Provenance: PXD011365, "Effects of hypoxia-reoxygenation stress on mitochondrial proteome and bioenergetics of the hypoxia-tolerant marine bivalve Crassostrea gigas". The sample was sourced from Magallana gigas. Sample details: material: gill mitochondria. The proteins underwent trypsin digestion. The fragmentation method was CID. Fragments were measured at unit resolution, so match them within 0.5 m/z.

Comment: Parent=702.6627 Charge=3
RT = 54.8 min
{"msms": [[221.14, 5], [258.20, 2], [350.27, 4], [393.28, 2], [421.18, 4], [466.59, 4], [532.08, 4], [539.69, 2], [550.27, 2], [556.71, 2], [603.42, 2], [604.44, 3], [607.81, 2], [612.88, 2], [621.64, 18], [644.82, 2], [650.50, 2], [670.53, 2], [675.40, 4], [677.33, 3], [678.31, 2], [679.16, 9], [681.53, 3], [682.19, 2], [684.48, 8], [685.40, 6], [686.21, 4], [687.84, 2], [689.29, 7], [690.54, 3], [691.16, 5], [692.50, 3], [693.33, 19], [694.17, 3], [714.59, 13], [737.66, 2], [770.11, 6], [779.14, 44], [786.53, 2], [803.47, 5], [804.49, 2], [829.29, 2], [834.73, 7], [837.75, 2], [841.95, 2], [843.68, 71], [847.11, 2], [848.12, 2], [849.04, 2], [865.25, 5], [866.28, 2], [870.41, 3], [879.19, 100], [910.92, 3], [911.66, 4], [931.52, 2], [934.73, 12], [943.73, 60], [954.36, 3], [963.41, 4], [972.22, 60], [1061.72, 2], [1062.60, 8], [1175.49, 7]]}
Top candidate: YGEAEEAN(+0.98)YFKQANELTK, probability 90%
Mods: deamidation on N8; Elemental formula: C93H136N22O34; Theoretical neutral mass: 2104.9589 Da; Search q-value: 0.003; Stretches of unproven order: A7-N8, Y9-F10, N14-K18
Fragment matches:
ion	m/z
y5	604.44
y6 +A	675.40
y7 +Q	803.47
y10(2+) +YFK	621.64
y12(2+) +AN(+0.98)	714.59
y13(2+) +E	779.14
y14(2+) +E	843.68
y15(2+) +A	879.19
y16(2+) +E	943.73
y17(2+) +G	972.22
b2 +YG	221.14
b3 +E	350.27
b4 +A	421.18
b5 +E	550.27
b8 +EAN(+0.98)	865.25
b10 +YF	1175.49
y16-18(2+)	934.73
y11(2+) or b6	679.16
y7 iso1	804.49
b8 iso1	866.28